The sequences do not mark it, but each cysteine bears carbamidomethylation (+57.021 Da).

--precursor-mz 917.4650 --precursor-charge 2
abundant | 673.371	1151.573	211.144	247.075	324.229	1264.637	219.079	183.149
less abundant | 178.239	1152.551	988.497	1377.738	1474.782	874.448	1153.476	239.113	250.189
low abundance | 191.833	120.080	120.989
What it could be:
1. DMLPLIYNSNPGLMQK [99%]
Calculated monoisotopic mass: 1832.9165 Da
Precursor mass error: -0.6 ppm
Matched intensity: 84%
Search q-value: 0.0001
Ions assigned: 673.37 -> y6; 1151.57 -> y10; 211.14 -> int(LP); 247.08 -> b2; 324.23 -> int(LPL); 1264.64 -> y11; 219.08 -> a2; 183.15 -> int(LP-28); 988.50 -> y9; 1377.74 -> y12; 1474.78 -> y13; 874.45 -> y8

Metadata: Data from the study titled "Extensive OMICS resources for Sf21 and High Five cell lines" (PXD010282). Organisms in this study: Spodoptera frugiperda and Trichoplusia ni. Proteolysis was carried out with trypsin. These are deconvoluted peaks, so an ion of higher charge, the precursor included, can appear at its 1+ m/z.